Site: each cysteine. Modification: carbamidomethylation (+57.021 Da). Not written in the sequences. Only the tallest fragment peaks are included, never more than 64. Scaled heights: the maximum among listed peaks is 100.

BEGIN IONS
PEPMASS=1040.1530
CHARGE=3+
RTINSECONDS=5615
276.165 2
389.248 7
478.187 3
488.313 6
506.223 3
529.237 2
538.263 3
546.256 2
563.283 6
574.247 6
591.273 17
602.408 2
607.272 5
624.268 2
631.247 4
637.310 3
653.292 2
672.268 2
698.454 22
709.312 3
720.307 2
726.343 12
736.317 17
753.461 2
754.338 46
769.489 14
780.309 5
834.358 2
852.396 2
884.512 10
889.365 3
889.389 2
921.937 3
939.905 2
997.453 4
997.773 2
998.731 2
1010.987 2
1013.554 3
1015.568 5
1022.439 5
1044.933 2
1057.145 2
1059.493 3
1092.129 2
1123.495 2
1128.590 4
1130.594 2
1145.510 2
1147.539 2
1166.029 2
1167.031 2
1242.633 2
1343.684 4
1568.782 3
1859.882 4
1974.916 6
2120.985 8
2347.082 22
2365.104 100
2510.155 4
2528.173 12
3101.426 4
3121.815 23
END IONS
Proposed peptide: FTDNLYPFFNNCLETNDEDAPIVLTR
Assignment confidence: 99%
Mods: only the fixed ones | Elemental formula: C139H204N34O46S | Precursor mass error: -0.6 ppm | Matched intensity: 76% | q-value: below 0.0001 | Precursor neutral mass: 3117.437 Da
Marked peaks:
- y2, 276.17
- y3, 389.25
- b4, 478.19
- y4, 488.31
- int(DNLY), 506.22
- a5, 563.28
- b5-NH3, 574.25
- b5, 591.27
- y6, 698.45
- a6, 726.34
- b6-H2O, 736.32
- b6, 754.34
- y7, 769.49
- int(PFFNNC), 780.31
- b7-NH3, 834.36
- y8, 884.51
- y16-NH3^2+, 921.94
- y9, 1013.55
- y10, 1128.59
- b9, 1145.51
- y11, 1242.63
- y12, 1343.68
- y14-NH3, 1568.78
- y16, 1859.88
- y18, 2120.99
- y20-H2O, 2347.08
- y20, 2365.10
- y21-H2O, 2510.16
- y21, 2528.17

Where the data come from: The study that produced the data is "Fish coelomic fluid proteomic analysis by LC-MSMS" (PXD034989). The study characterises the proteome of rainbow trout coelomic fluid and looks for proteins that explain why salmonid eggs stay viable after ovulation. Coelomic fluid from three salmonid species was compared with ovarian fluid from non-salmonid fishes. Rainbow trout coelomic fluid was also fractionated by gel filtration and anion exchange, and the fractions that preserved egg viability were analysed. The peptides come from proteins digested with trypsin. Mass spectrometer: timsTOF Pro.